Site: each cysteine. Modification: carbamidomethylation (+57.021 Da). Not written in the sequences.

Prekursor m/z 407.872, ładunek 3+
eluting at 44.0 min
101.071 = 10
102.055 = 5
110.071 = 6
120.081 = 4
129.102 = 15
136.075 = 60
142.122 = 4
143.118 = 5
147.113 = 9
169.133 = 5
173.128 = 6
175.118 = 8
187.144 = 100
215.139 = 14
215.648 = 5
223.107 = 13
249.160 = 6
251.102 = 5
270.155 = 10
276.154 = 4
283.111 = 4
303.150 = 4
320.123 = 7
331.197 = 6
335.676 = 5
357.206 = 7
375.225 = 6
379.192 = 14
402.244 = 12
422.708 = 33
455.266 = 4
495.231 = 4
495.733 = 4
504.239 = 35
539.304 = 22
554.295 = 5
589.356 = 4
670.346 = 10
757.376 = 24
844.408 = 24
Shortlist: {"TLYSSMHNIR": "very high, 99%"}
Mods: none | Elemental formula: C52H84N16O16S | Monoisotopic mass: 1220.5972 Da | Cleavages seen: 7 of 9 | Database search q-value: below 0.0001
Fragment assignments:
101.071 = 10 unassigned
102.055 = 5 unassigned
110.071 = 6 H immonium
120.081 = 4 unassigned
129.102 = 15 unassigned
136.075 = 60 Y immonium
142.122 = 4 unassigned
143.118 = 5 unassigned
147.113 = 9 unassigned
169.133 = 5 unassigned
173.128 = 6 unassigned
175.118 = 8 y(1)
187.144 = 100 a(2)
215.139 = 14 b(2)
215.648 = 5 unassigned
223.107 = 13 internal-YS-CO
249.160 = 6 unassigned
251.102 = 5 internal-YS
270.155 = 10 y(4)^2
276.154 = 4 unassigned
283.111 = 4 unassigned
303.150 = 4 unassigned
320.123 = 7 unassigned
331.197 = 6 unassigned
335.676 = 5 y(5)^2
357.206 = 7 unassigned
375.225 = 6 unassigned
379.192 = 14 y(6)^2
402.244 = 12 y(3)
422.708 = 33 y(7)^2
455.266 = 4 unassigned
495.231 = 4 y(8)-H2O^2
495.733 = 4 y(8)-H2O^2 13C
504.239 = 35 y(8)^2
539.304 = 22 y(4)
554.295 = 5 unassigned
589.356 = 4 unassigned
670.346 = 10 y(5)
757.376 = 24 y(6)
844.408 = 24 y(7)

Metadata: Cleaved with trypsin. Instrument: Orbitrap Exploris 480; fragmentation: HCD.